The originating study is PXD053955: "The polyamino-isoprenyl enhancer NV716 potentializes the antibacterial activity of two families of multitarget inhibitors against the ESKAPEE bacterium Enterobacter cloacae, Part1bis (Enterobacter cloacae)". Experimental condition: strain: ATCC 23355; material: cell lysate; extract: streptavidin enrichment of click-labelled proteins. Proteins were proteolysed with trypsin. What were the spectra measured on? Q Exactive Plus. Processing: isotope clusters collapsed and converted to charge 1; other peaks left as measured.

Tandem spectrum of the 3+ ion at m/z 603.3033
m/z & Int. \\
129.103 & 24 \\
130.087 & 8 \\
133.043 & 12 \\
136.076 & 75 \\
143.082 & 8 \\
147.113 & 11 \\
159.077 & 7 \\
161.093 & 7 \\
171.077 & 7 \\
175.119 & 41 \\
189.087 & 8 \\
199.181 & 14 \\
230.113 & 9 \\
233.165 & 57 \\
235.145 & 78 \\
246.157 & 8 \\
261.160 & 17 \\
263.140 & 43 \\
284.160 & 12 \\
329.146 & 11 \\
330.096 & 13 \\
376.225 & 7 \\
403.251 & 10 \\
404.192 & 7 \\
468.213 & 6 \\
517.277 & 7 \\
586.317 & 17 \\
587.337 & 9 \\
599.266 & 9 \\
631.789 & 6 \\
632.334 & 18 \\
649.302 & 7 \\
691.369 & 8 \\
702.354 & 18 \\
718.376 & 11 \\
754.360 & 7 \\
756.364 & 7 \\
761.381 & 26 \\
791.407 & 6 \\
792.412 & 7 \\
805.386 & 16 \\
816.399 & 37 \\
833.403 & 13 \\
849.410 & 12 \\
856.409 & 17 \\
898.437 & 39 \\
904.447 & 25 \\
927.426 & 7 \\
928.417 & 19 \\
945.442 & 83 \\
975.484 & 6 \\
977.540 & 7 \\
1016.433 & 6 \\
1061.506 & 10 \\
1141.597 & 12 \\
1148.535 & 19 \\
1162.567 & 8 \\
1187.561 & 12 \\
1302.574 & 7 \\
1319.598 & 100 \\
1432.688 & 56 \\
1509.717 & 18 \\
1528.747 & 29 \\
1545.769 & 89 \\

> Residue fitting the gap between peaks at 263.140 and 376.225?
Subtraction gives 113.085, which matches the residue mass of leucine or isoleucine (L/I) (113.084).

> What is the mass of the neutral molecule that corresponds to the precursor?
(m/z − 1.00728) × 3 = 1806.888 Da.

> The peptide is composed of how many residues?
15 residues in total.

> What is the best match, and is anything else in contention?
YVLIGNSYHEAEKER - firm

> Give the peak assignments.
imm Y = 136.076, y1 = 175.119, a2 = 235.145, b2 = 263.140, b3 = 376.225, y10(2+) = 631.789, y5 = 632.334, y6 = 761.381, y7 = 898.437, parent(2+) = 904.447, y8 = 1061.506, y9 = 1148.535, y11-17 = 1302.574, y11 = 1319.598, y12 = 1432.688, y13-17 = 1528.747, y13 = 1545.769

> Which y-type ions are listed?
y1, y5, y6, y7, y8, y9, y10, y11, y12 and y13.

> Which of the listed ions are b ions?
b2 and b3.

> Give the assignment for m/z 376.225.
Identity of m/z 376.225: b3 - the first 3 residues (YVL), charge 1+.

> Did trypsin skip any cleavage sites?
Cleavage was missed after K13, for a total of 1.